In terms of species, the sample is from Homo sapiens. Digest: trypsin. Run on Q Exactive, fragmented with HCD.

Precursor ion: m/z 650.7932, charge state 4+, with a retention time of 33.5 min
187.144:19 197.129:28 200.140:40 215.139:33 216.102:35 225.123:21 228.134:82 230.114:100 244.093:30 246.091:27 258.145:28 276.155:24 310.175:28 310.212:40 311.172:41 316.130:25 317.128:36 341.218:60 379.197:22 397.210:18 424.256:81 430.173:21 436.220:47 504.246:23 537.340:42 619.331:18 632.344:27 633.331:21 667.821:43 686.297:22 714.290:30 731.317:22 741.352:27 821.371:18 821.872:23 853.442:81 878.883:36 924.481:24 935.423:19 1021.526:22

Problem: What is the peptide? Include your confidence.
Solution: WENMAVIDC(cam)FASDHAPHTLEEK (prob. 0.99)

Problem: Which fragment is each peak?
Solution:
y2-H2O	258.145
y2	276.155
b2	316.130
int NMA	317.128
b3	430.173
y5	619.331
y12²⁺	667.821
b6-NH3	714.290
b6	731.317
y13²⁺	741.352
y14²⁺	821.371
y14²⁺ iso1	821.872
y7	853.442
y15²⁺	878.883
y8	924.481
y16²⁺	935.423

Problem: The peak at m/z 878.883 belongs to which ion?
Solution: Ion: y15²⁺. m/z: 878.883. Corresponds to the last 15 residues (DCFASDHAPHTLEEK), charge 2+.

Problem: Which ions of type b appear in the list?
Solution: b2, b3 and b6.

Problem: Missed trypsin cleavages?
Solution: None.

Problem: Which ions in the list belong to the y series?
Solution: y2, y5, y7, y8, y12, y13, y14, y15 and y16.